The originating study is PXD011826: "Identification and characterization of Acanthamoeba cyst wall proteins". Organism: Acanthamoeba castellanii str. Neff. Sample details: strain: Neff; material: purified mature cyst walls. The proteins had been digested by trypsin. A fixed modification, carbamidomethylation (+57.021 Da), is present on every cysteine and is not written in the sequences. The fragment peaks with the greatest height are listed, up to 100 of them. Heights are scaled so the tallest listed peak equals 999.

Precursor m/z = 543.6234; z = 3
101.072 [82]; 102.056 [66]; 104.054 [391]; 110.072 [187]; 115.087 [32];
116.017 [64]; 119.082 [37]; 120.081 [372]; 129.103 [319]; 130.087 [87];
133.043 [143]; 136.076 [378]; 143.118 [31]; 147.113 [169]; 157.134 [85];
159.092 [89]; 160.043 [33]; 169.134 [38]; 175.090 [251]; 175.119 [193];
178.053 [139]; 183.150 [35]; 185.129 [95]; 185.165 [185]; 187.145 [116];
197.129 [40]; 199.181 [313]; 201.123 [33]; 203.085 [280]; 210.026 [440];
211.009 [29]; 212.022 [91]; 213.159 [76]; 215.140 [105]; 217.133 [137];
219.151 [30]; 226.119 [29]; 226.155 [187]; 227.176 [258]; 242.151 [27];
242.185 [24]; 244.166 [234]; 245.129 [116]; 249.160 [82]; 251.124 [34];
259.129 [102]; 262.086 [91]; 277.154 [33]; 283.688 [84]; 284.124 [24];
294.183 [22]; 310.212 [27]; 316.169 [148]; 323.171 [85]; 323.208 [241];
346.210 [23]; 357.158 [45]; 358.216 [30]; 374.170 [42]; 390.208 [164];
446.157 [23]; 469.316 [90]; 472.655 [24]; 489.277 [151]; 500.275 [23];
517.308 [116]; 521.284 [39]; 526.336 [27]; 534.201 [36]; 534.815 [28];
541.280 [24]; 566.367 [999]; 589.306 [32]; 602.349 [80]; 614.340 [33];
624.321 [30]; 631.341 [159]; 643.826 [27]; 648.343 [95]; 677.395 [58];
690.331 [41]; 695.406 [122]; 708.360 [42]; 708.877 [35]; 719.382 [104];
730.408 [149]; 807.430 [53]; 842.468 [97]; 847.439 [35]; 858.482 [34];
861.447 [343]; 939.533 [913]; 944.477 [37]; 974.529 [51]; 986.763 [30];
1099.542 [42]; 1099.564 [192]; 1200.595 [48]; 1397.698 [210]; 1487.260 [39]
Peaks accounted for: y1 +K (147.113) | y2 +P (244.166) | y4 +PK (469.316) | y5 +P (566.367) | y5++ (283.688) | y6 +E (695.406) | y7 +F (842.468) | y8 +P (939.533) | y9 +C (1099.564) | y10 +T (1200.595) | b2 +MA (203.085) | b3 +I (316.169) | b6 +LTC (690.331) | y1-H2O (129.103) | y1-NH3 (130.087) | y2-H2O (226.155) | y6-H2O (677.395) | y9-H2O++ (541.280) | y11-H2O++ (648.343) | a2 (175.090) | internal-PPK (323.208) | internal-PFE (374.170) | internal-CPFE (534.201) | immonium E (102.056) | immonium M (104.054) | immonium F (120.081) | immonium C(cam) (133.043)
Putative IDs:
1. MAILTCPFEPPKPK - 99%
Mods: only the fixed ones; Chemical formula: C75H121N17O19S2; Error: +1.1 ppm; Bonds covered: 11 of 13; Organism: Acanthamoeba castellanii; Neutral mass: 1627.848 Da